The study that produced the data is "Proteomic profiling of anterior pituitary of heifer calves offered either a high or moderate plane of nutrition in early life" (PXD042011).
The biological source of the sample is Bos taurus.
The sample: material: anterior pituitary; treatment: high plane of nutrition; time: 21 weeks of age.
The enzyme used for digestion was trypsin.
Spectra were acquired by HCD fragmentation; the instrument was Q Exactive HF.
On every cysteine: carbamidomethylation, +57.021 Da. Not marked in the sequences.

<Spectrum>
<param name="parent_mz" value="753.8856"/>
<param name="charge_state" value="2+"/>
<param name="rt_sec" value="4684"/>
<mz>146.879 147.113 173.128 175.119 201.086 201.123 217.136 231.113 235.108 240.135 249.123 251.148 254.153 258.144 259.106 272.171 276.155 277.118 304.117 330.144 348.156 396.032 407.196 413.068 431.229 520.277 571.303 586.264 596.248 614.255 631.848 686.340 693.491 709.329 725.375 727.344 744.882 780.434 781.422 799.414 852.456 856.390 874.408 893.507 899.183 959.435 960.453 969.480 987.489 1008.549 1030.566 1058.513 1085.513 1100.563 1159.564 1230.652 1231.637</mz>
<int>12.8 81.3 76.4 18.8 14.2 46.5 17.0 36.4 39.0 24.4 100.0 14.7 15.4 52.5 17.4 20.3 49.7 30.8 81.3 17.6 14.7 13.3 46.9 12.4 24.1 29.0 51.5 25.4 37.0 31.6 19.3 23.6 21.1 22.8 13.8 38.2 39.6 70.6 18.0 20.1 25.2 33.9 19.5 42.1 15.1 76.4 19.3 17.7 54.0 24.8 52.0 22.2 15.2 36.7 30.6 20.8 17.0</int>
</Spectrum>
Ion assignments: 147.113 -> y1 | 201.086 -> internal-AE | 249.123 -> a2 | 251.148 -> internal-HI | 258.144 -> y2-H2O | 259.106 -> b2-H2O | 276.155 -> y2 | 277.118 -> b2 | 330.144 -> b3-H2O | 348.156 -> b3 | 407.196 -> y3 | 520.277 -> y4 | 571.303 -> y9-H2O 2+ | 586.264 -> a5 | 596.248 -> b5-H2O | 614.255 -> b5 | 709.329 -> b6-H2O | 727.344 -> b6 | 744.882 -> precursor-H2O 2+ | 780.434 -> y6 | 856.390 -> b7-H2O | 874.408 -> b7 | 893.507 -> y7 | 969.480 -> b8-H2O | 987.489 -> b8 | 1030.566 -> y8 | 1100.563 -> b9 | 1230.652 -> y10 | 1231.637 -> b10
ID: EFAEHIFLLMEK [very strong, 99%]
Modified residues: none
Calculated mass: 1505.7588 Da
Precursor mass error: -1.5 ppm
Matched intensity: 58%
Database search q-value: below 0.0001
From protein: N-acylneuraminate cytidylyltransferase (CMAS, Q3SZM5)
Taxon: Bos taurus
Neutral mass: 1505.757 Da
Residues the ladder does not order: E1-F2